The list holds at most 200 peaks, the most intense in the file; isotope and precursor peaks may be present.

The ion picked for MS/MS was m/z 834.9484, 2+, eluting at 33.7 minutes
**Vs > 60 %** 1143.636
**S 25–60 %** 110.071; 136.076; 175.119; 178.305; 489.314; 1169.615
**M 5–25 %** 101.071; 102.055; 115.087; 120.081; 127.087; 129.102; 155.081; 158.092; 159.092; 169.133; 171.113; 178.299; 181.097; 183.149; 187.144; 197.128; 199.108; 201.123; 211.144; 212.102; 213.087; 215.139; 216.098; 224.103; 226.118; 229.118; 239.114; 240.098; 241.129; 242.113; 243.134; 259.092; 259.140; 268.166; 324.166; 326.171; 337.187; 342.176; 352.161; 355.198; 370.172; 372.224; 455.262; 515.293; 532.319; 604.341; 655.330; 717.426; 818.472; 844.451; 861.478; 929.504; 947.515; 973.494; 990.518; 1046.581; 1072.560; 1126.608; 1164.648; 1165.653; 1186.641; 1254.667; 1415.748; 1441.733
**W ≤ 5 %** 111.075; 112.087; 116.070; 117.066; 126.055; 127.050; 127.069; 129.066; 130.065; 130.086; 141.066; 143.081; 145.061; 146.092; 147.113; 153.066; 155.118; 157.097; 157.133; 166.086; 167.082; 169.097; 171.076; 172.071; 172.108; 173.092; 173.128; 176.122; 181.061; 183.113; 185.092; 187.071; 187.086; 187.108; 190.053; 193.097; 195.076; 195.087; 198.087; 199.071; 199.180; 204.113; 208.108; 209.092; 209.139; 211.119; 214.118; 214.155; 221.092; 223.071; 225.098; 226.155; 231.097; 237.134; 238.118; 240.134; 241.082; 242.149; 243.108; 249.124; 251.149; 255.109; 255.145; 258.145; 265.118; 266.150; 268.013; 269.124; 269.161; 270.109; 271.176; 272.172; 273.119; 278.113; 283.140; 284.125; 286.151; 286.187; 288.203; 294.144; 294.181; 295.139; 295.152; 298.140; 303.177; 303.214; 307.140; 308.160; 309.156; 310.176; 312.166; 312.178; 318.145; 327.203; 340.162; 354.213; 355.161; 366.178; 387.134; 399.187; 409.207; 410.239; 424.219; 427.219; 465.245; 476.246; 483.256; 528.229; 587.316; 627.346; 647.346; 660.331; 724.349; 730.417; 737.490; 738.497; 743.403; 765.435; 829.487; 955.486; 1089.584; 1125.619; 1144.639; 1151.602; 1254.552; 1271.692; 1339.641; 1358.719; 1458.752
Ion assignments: no assignments
Plausible peptides: unknown
Neutral mass: 1667.882 Da

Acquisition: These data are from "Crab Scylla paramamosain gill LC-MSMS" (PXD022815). The sample material stems from Scylla paramamosain. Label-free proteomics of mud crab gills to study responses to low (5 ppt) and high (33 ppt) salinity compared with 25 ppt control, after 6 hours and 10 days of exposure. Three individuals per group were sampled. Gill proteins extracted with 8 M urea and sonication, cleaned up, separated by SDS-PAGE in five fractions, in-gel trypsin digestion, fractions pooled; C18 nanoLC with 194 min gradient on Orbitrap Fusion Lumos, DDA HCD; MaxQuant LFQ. Digestion enzyme: trypsin. Mass spectrometer: Orbitrap Fusion Lumos. Fragmentation method: HCD.